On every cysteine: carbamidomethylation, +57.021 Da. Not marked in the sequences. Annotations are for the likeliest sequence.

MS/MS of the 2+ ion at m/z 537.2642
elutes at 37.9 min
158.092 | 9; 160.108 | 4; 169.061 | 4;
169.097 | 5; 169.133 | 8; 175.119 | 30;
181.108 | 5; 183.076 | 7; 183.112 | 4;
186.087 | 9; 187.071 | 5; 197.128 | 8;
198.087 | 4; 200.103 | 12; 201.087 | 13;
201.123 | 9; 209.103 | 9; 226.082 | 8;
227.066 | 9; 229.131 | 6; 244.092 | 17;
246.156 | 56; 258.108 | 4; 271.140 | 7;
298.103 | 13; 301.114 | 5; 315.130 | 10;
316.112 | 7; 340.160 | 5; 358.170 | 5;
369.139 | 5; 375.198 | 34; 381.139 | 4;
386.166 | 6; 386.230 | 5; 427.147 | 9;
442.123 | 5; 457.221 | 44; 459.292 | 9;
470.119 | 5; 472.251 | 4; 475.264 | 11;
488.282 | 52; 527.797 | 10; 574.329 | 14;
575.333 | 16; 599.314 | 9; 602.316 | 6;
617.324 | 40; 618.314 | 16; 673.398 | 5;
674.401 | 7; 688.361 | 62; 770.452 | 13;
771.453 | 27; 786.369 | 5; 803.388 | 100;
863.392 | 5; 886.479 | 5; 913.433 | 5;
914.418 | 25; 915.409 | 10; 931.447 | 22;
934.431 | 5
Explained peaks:
mz,ion
175.12,y1
246.16,y2
375.20,y3
488.28,y4
617.32,y5
688.36,y6
803.39,y7
931.45,y8
271.14,b3
386.17,b4
158.09,y1-NH3
229.13,y2-NH3
358.17,y3-NH3
599.31,y5-H2O
786.37,y7-NH3
913.43,y8-H2O
914.42,y8-NH3
457.22,y8-H2O 2+
369.14,b4-NH3
183.08,int. AE-H2O
187.07,int. DA
200.10,int. AQ
201.09,int. AE
244.09,int. QD
298.10,int. DAE-H2O
315.13,int. AQD
316.11,int. DAE
Possible sequences:
#1 AAQDAEIEAR 0.99
Mods: none | Elemental formula: C43H72N14O18 | Monoisotopic mass: 1072.5149 Da | Share of listed intensity explained: 68% | Bond coverage: 8 of 9 | Order not fixed by the main ion series: none
Further peaks fit a co-eluting peptide: ANDPVVAQTR, charge 2, m/z 535.78; its peaks: b2 186.09, b3 301.11, y4 475.26, y5 574.33, y6 673.40, y7 770.45

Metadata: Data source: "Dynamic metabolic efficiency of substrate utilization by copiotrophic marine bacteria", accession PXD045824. Organisms in this study: Alteromonas macleodii and Ruegeria pomeroyi DSS-3. Recorded for this sample: strain: DSS-3; material: cells; medium: acetate. Proteins were cut into peptides with trypsin. The mass spectrometer used for acquisition was Orbitrap Fusion.